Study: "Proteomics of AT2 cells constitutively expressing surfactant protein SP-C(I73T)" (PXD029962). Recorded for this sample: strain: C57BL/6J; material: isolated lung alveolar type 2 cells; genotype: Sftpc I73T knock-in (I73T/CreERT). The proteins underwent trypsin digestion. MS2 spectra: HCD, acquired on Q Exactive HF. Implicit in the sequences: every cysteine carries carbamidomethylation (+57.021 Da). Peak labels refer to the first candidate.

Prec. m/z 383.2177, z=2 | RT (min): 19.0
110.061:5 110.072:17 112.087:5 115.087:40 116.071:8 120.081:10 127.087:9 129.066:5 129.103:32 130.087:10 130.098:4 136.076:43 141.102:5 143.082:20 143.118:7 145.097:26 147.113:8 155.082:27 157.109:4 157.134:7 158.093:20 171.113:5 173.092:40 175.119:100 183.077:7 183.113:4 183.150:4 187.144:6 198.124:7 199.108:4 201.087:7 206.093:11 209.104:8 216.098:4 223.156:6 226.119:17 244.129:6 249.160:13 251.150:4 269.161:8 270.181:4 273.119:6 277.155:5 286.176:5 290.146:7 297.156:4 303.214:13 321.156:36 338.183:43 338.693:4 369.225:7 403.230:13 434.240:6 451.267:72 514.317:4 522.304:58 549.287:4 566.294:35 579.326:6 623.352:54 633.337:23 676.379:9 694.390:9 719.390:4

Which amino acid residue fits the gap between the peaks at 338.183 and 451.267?
With a residue mass of 113.084, leucine or isoleucine (L/I) matches the gap of 113.084.

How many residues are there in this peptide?
Its length is 7 residues.

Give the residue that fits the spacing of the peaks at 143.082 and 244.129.
The spacing comes out at 101.047. That corresponds to threonine (T), residue mass 101.048.

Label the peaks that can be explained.
175.119 is y(1), 338.183 is y(2), 451.267 is y(3), 522.304 is y(4), 623.352 is y(5), 694.390 is y(6), 143.082 is b(2), 244.129 is b(3), 157.109 is y(1)-H2O, 158.093 is y(1)-NH3, 321.156 is y(2)-NH3, 434.240 is y(3)-NH3, 676.379 is y(6)-H2O, 338.693 is y(6)-H2O++, 226.119 is b(3)-H2O, 297.156 is b(4)-H2O, 115.087 is a(2), 145.097 is AT-CO internal, 155.082 is AT-H2O internal, 173.092 is AT internal, 249.160 is IY-CO internal, 277.155 is IY internal, 286.176 is TAI internal, 112.087 is imm(R-NH3), 136.076 is imm(Y)

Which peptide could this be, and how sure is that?
AATAIYR, probability 99%

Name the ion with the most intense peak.
The m/z 175.119 peak is y(1), meaning the last residue (R), charge 1+.